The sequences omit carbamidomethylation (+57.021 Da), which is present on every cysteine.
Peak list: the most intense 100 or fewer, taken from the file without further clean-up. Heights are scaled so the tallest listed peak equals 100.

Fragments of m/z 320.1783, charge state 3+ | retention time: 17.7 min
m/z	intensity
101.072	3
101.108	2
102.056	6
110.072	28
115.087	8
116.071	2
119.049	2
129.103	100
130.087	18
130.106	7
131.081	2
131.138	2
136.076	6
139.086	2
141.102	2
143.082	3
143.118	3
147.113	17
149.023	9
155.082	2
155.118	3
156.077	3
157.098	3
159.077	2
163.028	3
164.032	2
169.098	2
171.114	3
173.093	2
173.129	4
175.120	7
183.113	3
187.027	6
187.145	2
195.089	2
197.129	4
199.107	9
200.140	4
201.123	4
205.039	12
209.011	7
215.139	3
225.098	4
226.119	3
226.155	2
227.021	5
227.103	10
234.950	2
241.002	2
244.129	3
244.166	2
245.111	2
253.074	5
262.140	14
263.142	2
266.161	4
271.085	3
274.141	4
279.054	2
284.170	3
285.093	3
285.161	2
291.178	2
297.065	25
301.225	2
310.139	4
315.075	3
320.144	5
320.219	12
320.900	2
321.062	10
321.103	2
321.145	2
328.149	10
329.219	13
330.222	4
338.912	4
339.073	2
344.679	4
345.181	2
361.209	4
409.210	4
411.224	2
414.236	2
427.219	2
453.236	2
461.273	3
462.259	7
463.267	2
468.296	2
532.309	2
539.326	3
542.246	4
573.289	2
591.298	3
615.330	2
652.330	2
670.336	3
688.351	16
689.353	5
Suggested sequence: AAKPETVDK (prob. 99%)
Precursor error: -0.0 ppm | Measured neutral mass: 957.513 Da | Order taken from the database: none
Ion assignments: 147.113 = y1, 262.140 = y2, 361.209 = y3, 462.259 = y4, 591.298 = y5, 688.351 = y6, 344.679 = y6^2, 143.082 = b2, 129.103 = y1-H2O, 130.087 = y1-NH3, 244.129 = y2-H2O, 245.111 = y2-NH3, 573.289 = y5-H2O, 670.336 = y6-H2O, 115.087 = a2, 101.108 = immonium K, 102.056 = immonium E, 130.106 = y1-H2O iso1, 263.142 = y2 iso1, 345.181 = y6^2 iso1, 463.267 = y4 iso1, 689.353 = y6 iso1

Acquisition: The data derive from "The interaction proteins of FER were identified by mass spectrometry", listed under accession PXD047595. The sample originates from Arabidopsis thaliana. Proteins were proteolysed with trypsin. Data were collected with HCD fragmentation on Q Exactive Plus.